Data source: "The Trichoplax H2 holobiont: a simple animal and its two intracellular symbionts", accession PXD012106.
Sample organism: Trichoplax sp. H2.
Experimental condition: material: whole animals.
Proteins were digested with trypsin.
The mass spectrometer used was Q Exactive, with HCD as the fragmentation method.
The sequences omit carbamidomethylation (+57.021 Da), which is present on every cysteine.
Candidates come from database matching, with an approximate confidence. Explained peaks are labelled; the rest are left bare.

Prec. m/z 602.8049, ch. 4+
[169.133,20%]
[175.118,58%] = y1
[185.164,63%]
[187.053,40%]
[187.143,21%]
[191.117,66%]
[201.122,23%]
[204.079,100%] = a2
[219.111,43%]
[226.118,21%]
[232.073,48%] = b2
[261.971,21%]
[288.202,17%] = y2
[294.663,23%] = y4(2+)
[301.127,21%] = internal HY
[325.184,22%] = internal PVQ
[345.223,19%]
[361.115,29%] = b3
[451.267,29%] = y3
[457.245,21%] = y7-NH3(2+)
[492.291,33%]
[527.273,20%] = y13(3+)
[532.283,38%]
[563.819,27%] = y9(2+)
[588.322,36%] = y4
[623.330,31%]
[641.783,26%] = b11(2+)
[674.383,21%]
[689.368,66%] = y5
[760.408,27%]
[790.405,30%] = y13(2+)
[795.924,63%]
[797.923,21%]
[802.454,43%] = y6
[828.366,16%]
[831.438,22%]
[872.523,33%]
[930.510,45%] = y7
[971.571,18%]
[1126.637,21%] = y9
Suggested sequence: CAEQNLIHMNAPVQLTHYLR
ID confidence: very strong
Alternative assignments: none
Theoretical neutral mass: 2407.1889 Da | Backbone bonds with an ion: 11 of 19 | Observed mass: 2407.190 Da | Stretches of unproven order: C1-A2, Q4-I7, H8-A11, P12-V13